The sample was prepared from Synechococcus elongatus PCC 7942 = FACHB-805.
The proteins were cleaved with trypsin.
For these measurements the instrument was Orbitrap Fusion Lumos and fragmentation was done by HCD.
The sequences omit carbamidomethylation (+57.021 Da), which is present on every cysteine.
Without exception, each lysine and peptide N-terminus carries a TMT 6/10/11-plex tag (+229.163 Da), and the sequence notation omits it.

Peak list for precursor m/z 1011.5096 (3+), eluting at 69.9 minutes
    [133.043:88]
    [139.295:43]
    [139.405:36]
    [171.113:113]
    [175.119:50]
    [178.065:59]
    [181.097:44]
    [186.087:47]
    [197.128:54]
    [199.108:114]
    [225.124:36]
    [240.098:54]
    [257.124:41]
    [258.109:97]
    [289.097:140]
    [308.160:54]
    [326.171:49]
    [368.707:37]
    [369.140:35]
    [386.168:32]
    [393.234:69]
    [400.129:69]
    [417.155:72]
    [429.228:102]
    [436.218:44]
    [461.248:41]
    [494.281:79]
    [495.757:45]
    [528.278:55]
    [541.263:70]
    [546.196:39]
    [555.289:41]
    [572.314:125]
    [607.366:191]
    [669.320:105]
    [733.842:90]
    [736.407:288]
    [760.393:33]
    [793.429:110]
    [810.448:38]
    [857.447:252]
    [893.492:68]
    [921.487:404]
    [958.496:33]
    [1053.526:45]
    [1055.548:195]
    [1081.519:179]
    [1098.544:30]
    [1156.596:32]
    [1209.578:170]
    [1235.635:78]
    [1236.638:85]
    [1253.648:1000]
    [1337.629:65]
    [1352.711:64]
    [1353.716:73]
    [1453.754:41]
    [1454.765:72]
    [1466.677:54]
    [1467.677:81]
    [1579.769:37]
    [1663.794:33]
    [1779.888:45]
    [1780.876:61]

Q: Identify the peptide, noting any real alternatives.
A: {"YTIEGQCQQELTVPTPTPSTPSNVR": "99%"}

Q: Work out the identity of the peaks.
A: 133.043 -> C(cam) immonium, 171.113 -> int. PT-CO, 175.119 -> y1, 181.097 -> int. PT-H2O, 186.087 -> int. GQ, 197.128 -> int. VP, 199.108 -> int. PT, 240.098 -> int. QE-H2O, 257.124 -> int. QQ, 258.109 -> int. QE, 289.097 -> int. QC, 386.168 -> int. QQE, 393.234 -> b1, 417.155 -> int. QCQ, 429.228 -> y8++, 494.281 -> b2, 528.278 -> y10++, 546.196 -> int. CQQE, 555.289 -> y5-NH3, 572.314 -> y5, 607.366 -> b3, 736.407 -> b4, 760.393 -> y7, 793.429 -> b5, 857.447 -> y8, 893.492 -> a6, 921.487 -> b6, 958.496 -> y9, 1053.526 -> a7, 1055.548 -> y10, 1081.519 -> b7, 1156.596 -> y11, 1209.578 -> b8, 1235.635 -> y12-H2O, 1236.638 -> y12-H2O isotope, 1253.648 -> y12, 1337.629 -> b9, 1352.711 -> y13, 1353.716 -> y13 isotope, 1453.754 -> y14, 1454.765 -> y14 isotope, 1466.677 -> b10, 1467.677 -> b10 isotope, 1579.769 -> b11, 1663.794 -> b12-NH3, 1779.888 -> b13, 1780.876 -> b13 isotope

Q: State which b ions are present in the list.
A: b1, b2, b3, b4, b5, b6, b7, b8, b9, b10, b11 and b13.